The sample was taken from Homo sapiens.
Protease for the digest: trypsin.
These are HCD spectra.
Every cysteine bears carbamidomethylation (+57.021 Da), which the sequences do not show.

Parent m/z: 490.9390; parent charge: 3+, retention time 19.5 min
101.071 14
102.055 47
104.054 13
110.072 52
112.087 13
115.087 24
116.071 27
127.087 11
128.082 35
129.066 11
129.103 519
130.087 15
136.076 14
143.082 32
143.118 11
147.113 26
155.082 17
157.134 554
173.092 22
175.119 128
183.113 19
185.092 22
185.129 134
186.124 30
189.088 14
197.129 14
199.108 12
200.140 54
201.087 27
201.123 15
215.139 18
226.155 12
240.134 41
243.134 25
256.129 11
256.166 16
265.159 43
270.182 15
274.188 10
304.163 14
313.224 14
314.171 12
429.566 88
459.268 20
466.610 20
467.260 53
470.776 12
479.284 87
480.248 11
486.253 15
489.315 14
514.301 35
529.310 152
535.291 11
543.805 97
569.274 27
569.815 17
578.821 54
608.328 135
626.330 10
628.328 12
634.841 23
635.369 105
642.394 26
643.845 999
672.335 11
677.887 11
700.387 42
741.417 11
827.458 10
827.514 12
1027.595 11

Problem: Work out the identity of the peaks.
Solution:
- 175.119: y(1) +R
- 479.284: y(8)++
- 543.805: y(9)++ +E
- 608.328: y(10)++ +E
- 643.845: y(11)++ +A
- 429.566: y(11)+++
- 700.387: y(12)++ +I
- 467.260: y(12)+++
- 185.129: b(2) +AI
- 256.166: b(3) +A
- 535.291: b(10)++
- 634.841: y(11)-H2O++
- 157.134: a(2)
- 115.087: internal AA-CO
- 143.082: internal AA
- 173.092: internal AE-CO
- 201.087: internal AE
- 314.171: internal IAE
- 102.055: immonium E
- 112.087: immonium R-NH3

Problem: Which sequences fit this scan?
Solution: AIAEEKREAANLR
Match probability: 0.99